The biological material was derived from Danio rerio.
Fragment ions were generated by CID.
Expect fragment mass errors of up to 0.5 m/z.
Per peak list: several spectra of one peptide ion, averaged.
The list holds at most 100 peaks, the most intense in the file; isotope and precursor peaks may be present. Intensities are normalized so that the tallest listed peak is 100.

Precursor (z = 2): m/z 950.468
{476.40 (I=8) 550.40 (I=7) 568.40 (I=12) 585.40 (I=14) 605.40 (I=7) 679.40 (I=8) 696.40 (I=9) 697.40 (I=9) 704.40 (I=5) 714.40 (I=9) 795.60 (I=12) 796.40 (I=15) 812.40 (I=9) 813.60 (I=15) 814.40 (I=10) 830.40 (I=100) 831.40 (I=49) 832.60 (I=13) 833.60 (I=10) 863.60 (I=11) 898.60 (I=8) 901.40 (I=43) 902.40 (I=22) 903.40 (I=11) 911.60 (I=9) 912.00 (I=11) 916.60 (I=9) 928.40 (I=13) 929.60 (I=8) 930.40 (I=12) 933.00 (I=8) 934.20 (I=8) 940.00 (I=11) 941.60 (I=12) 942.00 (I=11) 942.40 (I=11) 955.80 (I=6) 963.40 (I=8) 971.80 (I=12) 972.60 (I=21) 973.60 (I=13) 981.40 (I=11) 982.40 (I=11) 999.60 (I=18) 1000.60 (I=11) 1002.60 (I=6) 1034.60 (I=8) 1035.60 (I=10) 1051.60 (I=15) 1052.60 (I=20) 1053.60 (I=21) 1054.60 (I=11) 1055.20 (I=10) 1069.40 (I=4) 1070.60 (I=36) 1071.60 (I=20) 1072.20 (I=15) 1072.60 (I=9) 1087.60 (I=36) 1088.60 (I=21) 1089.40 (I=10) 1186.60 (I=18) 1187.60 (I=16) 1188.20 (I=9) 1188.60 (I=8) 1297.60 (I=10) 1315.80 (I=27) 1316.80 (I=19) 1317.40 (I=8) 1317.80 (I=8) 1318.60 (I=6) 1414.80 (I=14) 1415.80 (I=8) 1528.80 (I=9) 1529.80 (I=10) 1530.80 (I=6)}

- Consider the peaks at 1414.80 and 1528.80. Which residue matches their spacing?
  Gap of 114.00 observed, consistent with residue mass 114.04 for asparagine (N).

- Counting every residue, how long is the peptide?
  Number of residues: 18.

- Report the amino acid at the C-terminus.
  K, that is, lysine.

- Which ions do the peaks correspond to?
  y4 (476.40); y5 (605.40); y7 (830.40); y8 (901.40); y9 (972.60); y10 (1087.60); y11 (1186.60); y12 (1315.80); y13 (1414.80); y14 (1528.80); b6 (585.40); b7 (714.40); b8 (813.60); b9 (928.40); b10 (999.60); b11 (1070.60); y7-H2O (812.40); b6-NH3 (568.40); b7-H2O (696.40); b7-NH3 (697.40); b8-H2O (795.60); b8-NH3 (796.40); b11-H2O (1052.60); b11-NH3 (1053.60); precursor-H2O^2+ (941.60); b8 M+1 (814.40); y7 M+1 (831.40); y8 M+1 (902.40); b9 M+1 (929.60); y9 M+1 (973.60); b10 M+1 (1000.60); b11-NH3 M+1 (1054.60); b11 M+1 (1071.60); y10 M+1 (1088.60); y11 M+1 (1187.60); y12 M+1 (1316.80); y13 M+1 (1415.80); y14 M+1 (1529.80)

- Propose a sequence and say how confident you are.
  SGQVNVEVDAAPQEDLTK (confidence 0.99)